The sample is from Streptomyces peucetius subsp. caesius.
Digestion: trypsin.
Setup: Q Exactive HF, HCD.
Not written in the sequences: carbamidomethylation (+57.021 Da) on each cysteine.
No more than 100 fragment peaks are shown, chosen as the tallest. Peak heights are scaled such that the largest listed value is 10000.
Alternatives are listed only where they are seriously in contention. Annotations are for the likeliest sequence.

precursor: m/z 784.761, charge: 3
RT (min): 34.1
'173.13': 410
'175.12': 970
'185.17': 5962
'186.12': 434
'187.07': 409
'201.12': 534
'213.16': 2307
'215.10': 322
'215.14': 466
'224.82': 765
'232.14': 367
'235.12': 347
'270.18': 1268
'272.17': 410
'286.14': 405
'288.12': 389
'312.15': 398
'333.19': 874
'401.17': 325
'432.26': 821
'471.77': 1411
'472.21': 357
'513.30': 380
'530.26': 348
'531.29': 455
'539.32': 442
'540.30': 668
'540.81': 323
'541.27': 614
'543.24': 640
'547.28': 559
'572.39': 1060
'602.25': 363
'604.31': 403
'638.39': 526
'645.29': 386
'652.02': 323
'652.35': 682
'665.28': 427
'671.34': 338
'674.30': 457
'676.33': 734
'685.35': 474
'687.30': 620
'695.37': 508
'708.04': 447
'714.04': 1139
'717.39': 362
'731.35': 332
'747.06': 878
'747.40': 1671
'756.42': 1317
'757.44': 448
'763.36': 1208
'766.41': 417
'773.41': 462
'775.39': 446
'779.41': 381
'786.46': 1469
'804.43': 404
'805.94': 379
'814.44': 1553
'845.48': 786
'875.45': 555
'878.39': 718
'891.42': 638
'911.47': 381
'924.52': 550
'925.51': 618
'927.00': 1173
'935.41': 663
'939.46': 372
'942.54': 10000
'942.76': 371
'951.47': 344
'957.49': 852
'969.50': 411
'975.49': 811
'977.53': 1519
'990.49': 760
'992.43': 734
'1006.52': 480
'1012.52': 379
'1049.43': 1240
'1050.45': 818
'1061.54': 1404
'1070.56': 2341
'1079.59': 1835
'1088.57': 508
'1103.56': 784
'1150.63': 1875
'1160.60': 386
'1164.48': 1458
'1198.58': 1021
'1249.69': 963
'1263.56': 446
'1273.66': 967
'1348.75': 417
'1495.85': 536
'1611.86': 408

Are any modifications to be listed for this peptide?
The answer is no.

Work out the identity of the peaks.
y5 = 572.39 | y8 +SAD = 845.48 | y9 +P = 942.54 | y9++ = 471.77 | y10 +H = 1079.59 | y10++ = 540.30 | y11 +A = 1150.63 | y12 +V = 1249.69 | y13 +V = 1348.75 | y14 +F = 1495.85 | y15++ +D = 805.94 | y18++ +GGK = 927.00 | y19++ +T = 977.53 | y21++ +GE = 1070.56 | y21+++ = 714.04 | y22+++ +V = 747.06 | b2 +IV = 213.16 | b3 +G = 270.18 | b11 = 1103.56 | b13 +VA = 1273.66 | y9-H2O = 924.52 | y9-NH3 = 925.51 | y10-H2O++ = 531.29 | y21-H2O++ = 1061.54 | a2 = 185.17 | internal-GK = 186.12 | internal-GE = 187.07 | internal-HP = 235.12 | internal-VGE = 286.14 | internal-GET = 288.12 | y22+++ iso1 = 747.40

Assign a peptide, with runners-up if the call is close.
IVGETGGKDFVVAHPSADRGVLK [confident]